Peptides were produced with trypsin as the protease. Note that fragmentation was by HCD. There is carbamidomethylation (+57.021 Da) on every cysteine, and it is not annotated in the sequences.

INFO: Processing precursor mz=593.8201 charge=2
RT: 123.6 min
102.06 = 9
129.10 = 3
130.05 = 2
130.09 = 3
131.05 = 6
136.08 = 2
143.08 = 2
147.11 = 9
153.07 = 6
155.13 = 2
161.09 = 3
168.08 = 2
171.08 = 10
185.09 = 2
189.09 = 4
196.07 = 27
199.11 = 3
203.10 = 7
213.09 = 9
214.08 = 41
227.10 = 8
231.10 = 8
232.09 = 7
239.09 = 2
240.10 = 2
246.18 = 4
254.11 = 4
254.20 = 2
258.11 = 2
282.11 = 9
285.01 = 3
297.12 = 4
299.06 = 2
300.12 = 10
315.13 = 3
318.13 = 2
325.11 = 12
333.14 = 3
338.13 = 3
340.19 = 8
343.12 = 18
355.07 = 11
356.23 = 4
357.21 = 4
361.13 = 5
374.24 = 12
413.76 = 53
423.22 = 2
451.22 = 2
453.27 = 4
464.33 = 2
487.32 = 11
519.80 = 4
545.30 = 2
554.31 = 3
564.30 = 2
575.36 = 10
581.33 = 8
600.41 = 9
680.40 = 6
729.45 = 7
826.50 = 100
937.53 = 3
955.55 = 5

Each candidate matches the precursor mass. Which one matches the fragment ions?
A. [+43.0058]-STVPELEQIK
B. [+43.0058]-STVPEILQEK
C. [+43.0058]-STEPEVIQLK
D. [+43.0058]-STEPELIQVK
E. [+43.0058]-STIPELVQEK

D - [+43.0058]-STEPELIQVK.

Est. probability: 99%
Peak identities:
147.11,y1
246.18,y2
374.24,y3
487.32,y4
600.41,y5
729.45,y6
826.50,y7
413.76,y7++
955.55,y8
131.05,b1
232.09,b2
361.13,b3
129.10,y1-H2O
130.09,y1-NH3
356.23,y3-H2O
357.21,y3-NH3
937.53,y8-H2O
519.80,y9-H2O++
214.08,b2-H2O
343.12,b3-H2O
333.14,a3
199.11,internal-EP-CO
203.10,internal-TE-CO
213.09,internal-TE-H2O
227.10,internal-EP
231.10,internal-TE
340.19,internal-PEL
453.27,internal-PELI
581.33,internal-PELIQ
680.40,internal-PELIQV
102.06,imm(E)